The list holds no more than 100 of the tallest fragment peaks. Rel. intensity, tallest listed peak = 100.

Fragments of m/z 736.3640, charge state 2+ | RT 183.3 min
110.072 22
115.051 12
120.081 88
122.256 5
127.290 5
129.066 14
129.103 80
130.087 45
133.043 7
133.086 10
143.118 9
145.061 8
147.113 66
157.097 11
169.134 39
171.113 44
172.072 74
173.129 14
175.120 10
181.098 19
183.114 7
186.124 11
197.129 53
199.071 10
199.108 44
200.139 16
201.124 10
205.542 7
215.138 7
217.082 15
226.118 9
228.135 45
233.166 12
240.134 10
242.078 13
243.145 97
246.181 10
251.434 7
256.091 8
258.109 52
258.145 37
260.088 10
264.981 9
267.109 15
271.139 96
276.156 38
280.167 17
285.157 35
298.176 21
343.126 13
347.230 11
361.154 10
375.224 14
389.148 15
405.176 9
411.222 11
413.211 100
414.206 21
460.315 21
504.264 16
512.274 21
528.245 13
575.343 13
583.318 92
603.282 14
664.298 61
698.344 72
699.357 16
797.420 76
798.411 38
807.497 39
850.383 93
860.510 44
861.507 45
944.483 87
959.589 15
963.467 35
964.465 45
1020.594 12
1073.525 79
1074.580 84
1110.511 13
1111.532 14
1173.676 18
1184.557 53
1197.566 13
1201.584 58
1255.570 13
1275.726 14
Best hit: [Carbamyl]-AGVQEFVDGLHEK
Certainty: 99%
Molecular formula: C64H98N18O22
From protein: Protein TASOR (TASOR, Q9UK61)
Residues: 1072-1084
Taxon: Homo sapiens
Residues the ladder does not order: G9-L10
Peak annotations:
- imm. H, 110.072
- b1, 115.051
- imm. F, 120.081
- y1-H2O, 129.103
- y1-NH3, 130.087
- int(GL-CO), 143.118
- y1, 147.113
- int(GV), 157.097
- int(GL), 171.113
- b2, 172.072
- int(VQ-CO), 200.139
- int(VQ), 228.135
- a3, 243.145
- int(QE), 258.109
- y2-H2O, 258.145
- int(HE), 267.109
- b3, 271.139
- y2, 276.156
- int(GVQ), 285.157
- int(QEF), 405.176
- y3, 413.211
- b5, 528.245
- y5, 583.318
- y6, 698.344
- y7, 797.420
- y8, 944.483
- y9, 1073.525
- y10-NH3, 1184.557
- y10, 1201.584

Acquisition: Species: Homo sapiens. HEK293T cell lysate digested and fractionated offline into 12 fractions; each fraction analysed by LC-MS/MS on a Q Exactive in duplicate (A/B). Recorded for this sample: strain: HEK293T; material: cells; method: Q Exactive, data-dependent MS/MS. The digesting enzyme was trypsin. Fragmentation was carried out by HCD.